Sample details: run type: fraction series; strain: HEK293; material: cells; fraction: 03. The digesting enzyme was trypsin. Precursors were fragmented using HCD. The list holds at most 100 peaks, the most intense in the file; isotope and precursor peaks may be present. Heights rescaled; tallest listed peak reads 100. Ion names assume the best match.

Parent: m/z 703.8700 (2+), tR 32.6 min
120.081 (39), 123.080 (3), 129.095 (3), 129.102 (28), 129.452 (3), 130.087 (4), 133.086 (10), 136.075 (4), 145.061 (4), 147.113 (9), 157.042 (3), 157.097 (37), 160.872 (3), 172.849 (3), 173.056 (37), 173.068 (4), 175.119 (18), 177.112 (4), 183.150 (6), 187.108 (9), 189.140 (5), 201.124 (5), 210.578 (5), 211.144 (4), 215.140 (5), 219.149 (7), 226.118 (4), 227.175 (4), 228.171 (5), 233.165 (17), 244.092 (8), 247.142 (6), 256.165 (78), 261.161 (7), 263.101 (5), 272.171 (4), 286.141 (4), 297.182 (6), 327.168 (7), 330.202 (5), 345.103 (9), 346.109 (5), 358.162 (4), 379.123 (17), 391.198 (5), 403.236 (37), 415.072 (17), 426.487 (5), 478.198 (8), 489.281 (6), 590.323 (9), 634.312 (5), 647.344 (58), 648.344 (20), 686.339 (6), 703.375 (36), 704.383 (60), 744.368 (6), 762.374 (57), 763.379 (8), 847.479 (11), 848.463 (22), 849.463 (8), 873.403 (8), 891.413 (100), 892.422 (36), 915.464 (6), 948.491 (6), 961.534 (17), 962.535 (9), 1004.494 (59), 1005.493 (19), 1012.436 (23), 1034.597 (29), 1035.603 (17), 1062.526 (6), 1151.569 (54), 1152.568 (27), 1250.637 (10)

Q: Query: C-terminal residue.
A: R, that is, arginine.

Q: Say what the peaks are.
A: y1 = 175.119; y4 = 489.281; y5 = 590.323; y6 = 647.344; y7 = 762.374; y8 = 891.413; y9 = 1004.494; y10 = 1151.569; y11 = 1250.637; b1 = 157.097; b2 = 256.165; b3 = 403.236; y7-H2O = 744.368; y8-H2O = 873.403; a1 = 129.102; a2 = 228.171; int DG-CO = 145.061; int DG = 173.056; int VF-CO = 219.149; int FL-CO = 233.165; int VF = 247.142; int FL = 261.161; int LED = 358.162; Imm-F = 120.081; y6+i = 648.344; y7+i = 763.379; y8+i = 892.422; y9+i = 1005.493; y10+i = 1152.568

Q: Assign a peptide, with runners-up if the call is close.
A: (carb)-LVFLEDGTSQVR
Probability correct: 99%
Competing matches: -

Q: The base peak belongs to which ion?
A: m/z: 891.413 | Ion: y8 | Description: the last 8 residues (EDGTSQVR), charge 1+

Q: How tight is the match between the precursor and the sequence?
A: The calculated m/z is 703.8673, so the error is +3.8 ppm.